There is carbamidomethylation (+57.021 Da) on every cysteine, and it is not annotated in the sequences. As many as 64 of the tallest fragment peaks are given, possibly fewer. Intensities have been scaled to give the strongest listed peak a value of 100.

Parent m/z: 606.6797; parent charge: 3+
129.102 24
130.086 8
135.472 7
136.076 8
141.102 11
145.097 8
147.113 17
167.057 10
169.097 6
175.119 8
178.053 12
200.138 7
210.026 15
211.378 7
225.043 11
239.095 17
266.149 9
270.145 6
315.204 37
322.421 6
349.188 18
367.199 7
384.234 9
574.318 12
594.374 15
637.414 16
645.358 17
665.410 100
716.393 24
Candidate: IRNPLAPPATAAASATPAK [good]
Chemical formula: C80H136N24O24; Calculated monoisotopic mass: 1817.0159 Da; Mass error: +0.7 ppm; Share of listed intensity explained: 72%; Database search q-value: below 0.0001
Matched peaks:
665.410 b(6)
315.204 y(3)
716.393 y(8)
129.102 y(1)-H2O
645.358 y(7)
147.113 y(1)
637.414 a(6)
594.374 b(5)
574.318 y(6)
141.102 internal AP-CO
266.149 internal APP
384.234 b(3)
130.086 y(1)-NH3
200.138 y(2)-H2O
367.199 internal PPAT
169.097 internal AP
270.145 internal PAT

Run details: Species listed for the study: Leishmania tarentolae and Trypanosoma cruzi cruzi. Digest: trypsin. Instrument of acquisition: Q Exactive.